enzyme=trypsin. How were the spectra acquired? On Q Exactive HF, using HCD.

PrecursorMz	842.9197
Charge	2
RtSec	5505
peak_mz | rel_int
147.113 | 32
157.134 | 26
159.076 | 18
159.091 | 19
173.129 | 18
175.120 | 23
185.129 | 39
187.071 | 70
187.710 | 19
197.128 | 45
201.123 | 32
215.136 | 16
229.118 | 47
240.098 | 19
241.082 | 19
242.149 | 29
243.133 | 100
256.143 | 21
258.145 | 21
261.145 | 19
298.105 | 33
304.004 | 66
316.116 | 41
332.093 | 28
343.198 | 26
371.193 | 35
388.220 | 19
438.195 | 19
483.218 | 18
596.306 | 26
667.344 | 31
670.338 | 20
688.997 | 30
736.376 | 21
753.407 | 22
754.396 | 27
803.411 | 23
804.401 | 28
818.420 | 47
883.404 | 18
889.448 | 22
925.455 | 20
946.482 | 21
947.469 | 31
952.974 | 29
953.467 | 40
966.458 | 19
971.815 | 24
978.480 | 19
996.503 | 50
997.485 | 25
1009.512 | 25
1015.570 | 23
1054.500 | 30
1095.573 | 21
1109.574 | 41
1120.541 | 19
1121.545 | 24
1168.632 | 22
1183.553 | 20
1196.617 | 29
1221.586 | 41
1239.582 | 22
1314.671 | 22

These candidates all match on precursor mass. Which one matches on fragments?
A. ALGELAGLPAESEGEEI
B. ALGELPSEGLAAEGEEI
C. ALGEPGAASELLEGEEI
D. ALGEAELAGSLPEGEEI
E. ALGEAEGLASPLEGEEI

Answer: C (ALGEPGAASELLEGEEI). Looking at matched b and y ions, we get 5 for A, 5 for B, 9 for C, 5 for D and 6 for E.

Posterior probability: 99%
Identified fragments:
y2: 261.145
b2: 185.129
b3: 242.149
b4: 371.193
b7: 596.306
b8: 667.344
b10: 883.404
b11: 996.503
b12: 1109.574
y2-H2O: 243.133
b9-H2O: 736.376
b11-H2O: 978.480
a2: 157.134
a4: 343.198
int. EGE-H2O: 298.105
int. EGE: 316.116